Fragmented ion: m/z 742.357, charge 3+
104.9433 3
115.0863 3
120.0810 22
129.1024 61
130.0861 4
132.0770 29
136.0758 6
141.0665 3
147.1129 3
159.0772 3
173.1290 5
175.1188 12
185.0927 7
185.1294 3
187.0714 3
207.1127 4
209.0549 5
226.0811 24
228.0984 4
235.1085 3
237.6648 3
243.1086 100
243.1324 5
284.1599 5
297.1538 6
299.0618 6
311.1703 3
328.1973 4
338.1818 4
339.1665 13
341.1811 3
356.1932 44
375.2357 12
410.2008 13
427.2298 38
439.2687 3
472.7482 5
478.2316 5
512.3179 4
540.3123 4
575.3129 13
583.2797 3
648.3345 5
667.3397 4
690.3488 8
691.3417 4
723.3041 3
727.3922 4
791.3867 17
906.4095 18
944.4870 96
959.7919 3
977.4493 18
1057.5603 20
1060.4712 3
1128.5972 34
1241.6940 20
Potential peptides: {"(+42.01)-AKPSTISFSGTEADTDAESLR": "90%"}
Formula: C93H149N25O38; Calculated monoisotopic mass: 2224.0495 Da; Share of listed intensity explained: 30%; Cleavages seen: 8 of 20; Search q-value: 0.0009
Peak labels:
104.9433 3 unknown
115.0863 3 unknown
120.0810 22 F immonium
129.1024 61 unknown
130.0861 4 unknown
132.0770 29 unknown
136.0758 6 unknown
141.0665 3 unknown
147.1129 3 unknown
159.0772 3 unknown
173.1290 5 unknown
175.1188 12 y1+
185.0927 7 unknown
185.1294 3 unknown
187.0714 3 unknown
207.1127 4 unknown
209.0549 5 unknown
226.0811 24 unknown
228.0984 4 unknown
235.1085 3 unknown
237.6648 3 unknown
243.1086 100 unknown
243.1324 5 unknown
284.1599 5 unknown
297.1538 6 unknown
299.0618 6 unknown
311.1703 3 unknown
328.1973 4 unknown
338.1818 4 unknown
339.1665 13 unknown
341.1811 3 unknown
356.1932 44 unknown
375.2357 12 y3+
410.2008 13 unknown
427.2298 38 unknown
439.2687 3 unknown
472.7482 5 b9-NH3++
478.2316 5 unknown
512.3179 4 unknown
540.3123 4 unknown
575.3129 13 y5+
583.2797 3 unknown
648.3345 5 unknown
667.3397 4 unknown
690.3488 8 y6+
691.3417 4 unknown
723.3041 3 unknown
727.3922 4 b7+
791.3867 17 y7+
906.4095 18 y8+
944.4870 96 b9-NH3+
959.7919 3 unknown
977.4493 18 y9+
1057.5603 20 unknown
1060.4712 3 unknown
1128.5972 34 unknown
1241.6940 20 unknown
Another precursor seems to contribute: NQIALPAQGIAEMK/2 at m/z 742.40, with 147.1129: y1+, 243.1086: b2+, 356.1932: b3+, 427.2298: b4+, 478.2316: y4+, 540.3123: b5+, 648.3345: y6+, 1057.5603: y10+, 1128.5972: y11+, 1241.6940: y12+

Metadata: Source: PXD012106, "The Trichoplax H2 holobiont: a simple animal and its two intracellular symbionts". Origin (species): Trichoplax sp. H2. Sample conditions: material: whole animals. Cleavage enzyme: trypsin. Fragmentation: HCD; instrument: Q Exactive.